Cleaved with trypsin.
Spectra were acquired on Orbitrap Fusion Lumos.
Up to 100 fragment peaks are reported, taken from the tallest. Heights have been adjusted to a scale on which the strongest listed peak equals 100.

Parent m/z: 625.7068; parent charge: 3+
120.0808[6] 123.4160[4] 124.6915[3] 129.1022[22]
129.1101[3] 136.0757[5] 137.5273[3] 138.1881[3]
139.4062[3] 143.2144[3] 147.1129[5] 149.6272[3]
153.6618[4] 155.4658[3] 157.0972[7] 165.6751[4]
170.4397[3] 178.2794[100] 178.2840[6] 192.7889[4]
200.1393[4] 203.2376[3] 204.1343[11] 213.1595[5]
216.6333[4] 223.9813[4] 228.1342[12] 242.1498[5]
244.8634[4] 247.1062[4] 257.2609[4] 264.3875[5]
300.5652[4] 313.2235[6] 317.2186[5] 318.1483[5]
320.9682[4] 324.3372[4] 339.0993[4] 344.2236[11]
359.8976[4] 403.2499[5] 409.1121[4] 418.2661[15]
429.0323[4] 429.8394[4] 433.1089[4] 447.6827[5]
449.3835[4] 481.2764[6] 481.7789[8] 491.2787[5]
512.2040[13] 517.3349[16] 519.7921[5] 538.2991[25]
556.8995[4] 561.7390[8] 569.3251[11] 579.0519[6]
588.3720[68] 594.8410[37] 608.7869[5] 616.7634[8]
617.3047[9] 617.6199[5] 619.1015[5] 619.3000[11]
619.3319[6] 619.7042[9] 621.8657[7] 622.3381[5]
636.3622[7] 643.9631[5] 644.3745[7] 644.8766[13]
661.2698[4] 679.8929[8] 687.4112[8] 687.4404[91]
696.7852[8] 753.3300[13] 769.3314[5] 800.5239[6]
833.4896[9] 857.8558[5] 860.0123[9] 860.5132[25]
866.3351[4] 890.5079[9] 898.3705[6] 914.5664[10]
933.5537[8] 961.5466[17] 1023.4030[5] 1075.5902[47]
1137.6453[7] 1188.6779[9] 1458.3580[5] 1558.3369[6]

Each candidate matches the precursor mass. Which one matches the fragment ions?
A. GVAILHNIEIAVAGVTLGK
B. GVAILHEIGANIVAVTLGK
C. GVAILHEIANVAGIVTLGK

Candidate B, GVAILHEIGANIVAVTLGK.

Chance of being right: 0.99
Peak labels: y1 147.1129; y2 204.1343; y3 317.2186; y4 418.2661; y5 517.3349; y6 588.3720; y7 687.4404; y7++ 344.2236; y8 800.5239; y9 914.5664; y17++ 860.0123; b2 157.0972; b3 228.1342; b8 833.4896; b9 890.5079; b10 961.5466; b10++ 481.2764; b11 1075.5902; b11++ 538.2991; b12 1188.6779; b12++ 594.8410; b13++ 644.3745; b14++ 679.8929; a2 129.1022; a3 200.1393; a10 933.5537; precursor-H2O+++ 619.7042; int(IV) 213.1595; int(IGA) 242.1498; b10++ M+1 481.7789